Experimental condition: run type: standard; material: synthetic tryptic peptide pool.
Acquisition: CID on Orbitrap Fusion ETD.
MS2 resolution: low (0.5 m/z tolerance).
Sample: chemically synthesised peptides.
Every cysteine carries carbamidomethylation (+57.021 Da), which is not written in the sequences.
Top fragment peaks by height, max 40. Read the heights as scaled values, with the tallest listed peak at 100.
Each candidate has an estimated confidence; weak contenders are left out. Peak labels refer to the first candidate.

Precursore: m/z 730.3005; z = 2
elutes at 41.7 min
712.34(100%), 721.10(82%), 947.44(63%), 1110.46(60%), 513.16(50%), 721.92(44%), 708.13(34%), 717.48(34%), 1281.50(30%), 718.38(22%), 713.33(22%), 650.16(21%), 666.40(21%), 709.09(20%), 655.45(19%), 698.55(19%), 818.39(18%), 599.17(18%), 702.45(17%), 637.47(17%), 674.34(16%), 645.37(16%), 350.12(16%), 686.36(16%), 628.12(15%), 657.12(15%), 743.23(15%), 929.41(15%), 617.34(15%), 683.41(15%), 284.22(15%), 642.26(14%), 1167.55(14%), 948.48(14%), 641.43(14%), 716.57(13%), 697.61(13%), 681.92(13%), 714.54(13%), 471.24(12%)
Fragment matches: 350.12 = y3 | 513.16 = y4 | 642.26 = y5 | 743.23 = y6 | 599.17 = y10^2 | 471.24 = b4 | 717.48 = b6 | 818.39 = b7 | 947.44 = b8 | 1110.46 = b9 | 1167.55 = b10 | 1281.50 = b11 | 641.43 = b11^2 | 929.41 = b8-H2O | 721.10 = p-H2O^2 | 948.48 = b8 M+1
Candidates, best first:
1. DFAHVFTEYGNC (0.99)
Mods: only the fixed ones | Calculated mass: 1458.5874 Da | Mass error: -0.7 ppm | Bonds covered: 8 of 11 | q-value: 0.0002 | Observed mass: 1458.586 Da | Cleavage: one end was not made by the enzyme | Residues the ladder does not order: D1-F2, A3-H4, V5-F6